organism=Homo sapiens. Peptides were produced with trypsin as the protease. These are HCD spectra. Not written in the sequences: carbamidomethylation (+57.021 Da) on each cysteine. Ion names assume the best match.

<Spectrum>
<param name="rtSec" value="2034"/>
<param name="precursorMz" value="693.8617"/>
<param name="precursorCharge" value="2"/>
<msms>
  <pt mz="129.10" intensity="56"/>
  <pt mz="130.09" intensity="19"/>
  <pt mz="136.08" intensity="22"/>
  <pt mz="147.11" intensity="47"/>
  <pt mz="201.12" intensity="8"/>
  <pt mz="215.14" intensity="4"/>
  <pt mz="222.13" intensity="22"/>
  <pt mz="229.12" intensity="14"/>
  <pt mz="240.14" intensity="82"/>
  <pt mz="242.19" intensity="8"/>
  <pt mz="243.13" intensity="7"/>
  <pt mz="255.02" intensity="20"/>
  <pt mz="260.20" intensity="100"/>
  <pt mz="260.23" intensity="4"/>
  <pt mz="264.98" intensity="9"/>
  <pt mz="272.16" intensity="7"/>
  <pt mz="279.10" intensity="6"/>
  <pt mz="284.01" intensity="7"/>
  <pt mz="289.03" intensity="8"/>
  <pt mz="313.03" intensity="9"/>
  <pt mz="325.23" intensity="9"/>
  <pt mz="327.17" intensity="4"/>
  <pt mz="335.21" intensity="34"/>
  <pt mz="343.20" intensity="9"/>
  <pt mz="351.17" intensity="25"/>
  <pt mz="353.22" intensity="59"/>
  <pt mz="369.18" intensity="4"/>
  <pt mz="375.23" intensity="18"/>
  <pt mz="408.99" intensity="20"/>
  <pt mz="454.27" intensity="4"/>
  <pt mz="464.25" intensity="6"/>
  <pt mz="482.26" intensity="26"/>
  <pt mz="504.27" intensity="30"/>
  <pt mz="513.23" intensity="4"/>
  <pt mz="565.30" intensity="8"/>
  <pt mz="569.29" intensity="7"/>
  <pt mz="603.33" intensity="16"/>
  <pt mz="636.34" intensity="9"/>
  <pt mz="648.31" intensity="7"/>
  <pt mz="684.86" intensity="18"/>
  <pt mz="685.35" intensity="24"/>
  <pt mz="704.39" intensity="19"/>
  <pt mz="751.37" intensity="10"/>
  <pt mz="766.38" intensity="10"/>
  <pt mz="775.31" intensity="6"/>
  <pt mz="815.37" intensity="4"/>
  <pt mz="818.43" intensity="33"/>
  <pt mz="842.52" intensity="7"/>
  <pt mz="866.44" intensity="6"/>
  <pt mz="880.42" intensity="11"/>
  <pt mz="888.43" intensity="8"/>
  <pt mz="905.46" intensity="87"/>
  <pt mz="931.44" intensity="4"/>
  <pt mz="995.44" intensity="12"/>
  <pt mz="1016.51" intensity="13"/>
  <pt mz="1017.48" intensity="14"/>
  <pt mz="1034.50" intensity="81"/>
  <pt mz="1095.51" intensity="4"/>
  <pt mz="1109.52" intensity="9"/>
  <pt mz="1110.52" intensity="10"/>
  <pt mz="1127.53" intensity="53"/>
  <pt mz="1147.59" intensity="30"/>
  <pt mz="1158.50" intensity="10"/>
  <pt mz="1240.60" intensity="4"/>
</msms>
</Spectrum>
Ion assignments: 260.20 y2, 905.46 y8, 240.14 b2, 1034.50 y9, 353.22 b3, 129.10 y1-H2O, 1127.53 b10, 147.11 y1, 335.21 b3-H2O, 818.43 y7, 504.27 y4, 1147.59 y10, 482.26 b4, 685.35 parent-NH3^2+, 222.13 b2-H2O, 704.39 y6, 130.09 y1-NH3, 375.23 y3, 684.86 parent-H2O^2+, 603.33 y5, 1017.48 y9-NH3, 229.12 int VE, 1110.52 b10-H2O M+1, 766.38 b7-H2O, 325.23 a3, 1109.52 b10-H2O, 242.19 y2-H2O, 888.43 y8-NH3, 201.12 int TV, 569.29 b5, 243.13 int IE, 464.25 b4-H2O, 215.14 int IE-CO, 454.27 a4
Peptide candidates:
1) (pyro)-QKIESNTVEDIK (confidence 0.99)
Mods: cyclisation to pyroglutamate on the N-terminus
Precursor mass error: +3.6 ppm
Protein match: Centrosomal protein of 162 kDa (CEP162, Q5TB80)
Residues: 309-320
Species: Homo sapiens
Neutral mass: 1385.709 Da